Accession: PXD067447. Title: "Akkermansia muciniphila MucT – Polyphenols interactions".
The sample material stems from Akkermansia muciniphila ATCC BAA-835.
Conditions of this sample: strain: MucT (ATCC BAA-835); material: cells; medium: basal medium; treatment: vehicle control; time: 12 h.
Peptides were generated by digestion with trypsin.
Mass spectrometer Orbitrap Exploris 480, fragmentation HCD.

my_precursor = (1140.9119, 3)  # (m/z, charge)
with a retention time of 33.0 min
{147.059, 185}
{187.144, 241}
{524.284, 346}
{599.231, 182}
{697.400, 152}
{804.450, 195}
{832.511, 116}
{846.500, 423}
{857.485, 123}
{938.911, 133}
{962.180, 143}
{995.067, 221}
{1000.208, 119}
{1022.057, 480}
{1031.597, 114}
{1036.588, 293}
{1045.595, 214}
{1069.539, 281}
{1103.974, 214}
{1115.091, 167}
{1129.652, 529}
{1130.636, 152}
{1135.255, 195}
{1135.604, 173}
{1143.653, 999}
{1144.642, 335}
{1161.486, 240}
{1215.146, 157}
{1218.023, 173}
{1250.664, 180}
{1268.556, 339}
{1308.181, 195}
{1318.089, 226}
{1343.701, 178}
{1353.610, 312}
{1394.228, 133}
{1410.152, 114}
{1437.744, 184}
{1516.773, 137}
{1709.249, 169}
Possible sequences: {"TIC[Propionamide]SASTADASIADPSKLANCATATKVGNLIGER": 0.40}
Fragment ions:
m/z 1022.057: y20++
m/z 1069.539: y32+++
m/z 187.144: a2
m/z 1308.181: y26++
m/z 1437.744: y29++
m/z 1250.664: y25++
m/z 1343.701: y27++
m/z 1115.091: y22++
m/z 1215.146: y24++
m/z 1516.773: y31++
m/z 1394.228: y28++
m/z 857.485: y8